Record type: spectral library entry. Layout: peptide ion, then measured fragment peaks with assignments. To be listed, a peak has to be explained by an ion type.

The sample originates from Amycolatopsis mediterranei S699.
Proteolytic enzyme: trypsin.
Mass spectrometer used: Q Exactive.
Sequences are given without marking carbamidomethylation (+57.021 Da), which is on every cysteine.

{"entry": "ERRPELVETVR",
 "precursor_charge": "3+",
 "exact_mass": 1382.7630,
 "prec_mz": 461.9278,
 "peaks": [[942.520, 0.17, "y8"], [764.408, 0.35, "b6-17"], [716.434, 0.27, "y6"], [651.320, 0.49, "b5-17"], [605.333, 0.24, "b10(2+)"], [603.346, 0.59, "y5"], [555.798, 0.52, "b9(2+)"], [549.818, 0.10, "y9(2+)"], [546.791, 0.24, "b9-18(2+)"], [504.277, 0.89, "y4"], [486.268, 0.13, "y4-18"], [455.923, 0.60, "parent-18(3+)"], [418.913, 0.59, "y10(3+)"], [375.235, 0.42, "y3"], [334.676, 0.32, "b5(2+)"], [326.163, 0.15, "b5-17(2+)"], [274.187, 0.07, "y2"], [221.629, 0.24, "b3(2+)"], [175.119, 1.00, "y1"], [158.091, 0.25, "y1-17"], [112.087, 0.12, "Imm-R-17"], [102.055, 0.14, "a1"]]}
Probability: 99%

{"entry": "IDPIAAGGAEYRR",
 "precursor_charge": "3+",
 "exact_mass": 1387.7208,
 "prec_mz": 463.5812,
 "peaks": [[950.480, 0.05, "y9"], [933.452, 0.06, "y9-17"], [879.438, 0.04, "y8"], [862.413, 0.04, "y8-17"], [808.399, 0.03, "y7"], [791.382, 0.07, "y7-17"], [733.368, 0.03, "y6-18"], [638.324, 0.06, "y12(2+)"], [580.812, 0.61, "y11(2+)"], [532.285, 0.41, "y10(2+)"], [494.284, 0.03, "y3"], [475.743, 1.00, "y9(2+)"], [440.225, 0.18, "y8(2+)"], [404.706, 0.08, "y7(2+)"], [387.544, 0.07, "y11(3+)"], [326.171, 0.03, "b3"], [282.181, 0.06, "int(PIA)"], [247.645, 0.04, "y3(2+)"], [229.118, 0.11, "b2"], [213.087, 0.03, "int(DP)"], [211.144, 0.13, "int(PI)"], [201.123, 0.15, "a2"], [185.129, 0.03, "int(IA)"], [185.092, 0.03, "int(DP-28)"], [183.149, 0.46, "int(PI-28)"], [175.119, 0.15, "y1"], [157.133, 0.06, "int(IA-28)"], [143.082, 0.03, "int(AA)"], [136.076, 0.05, "Imm-Y"], [115.087, 0.03, "int(AA-28)"], [112.087, 0.02, "Imm-R-17"]]}
Probability: 99%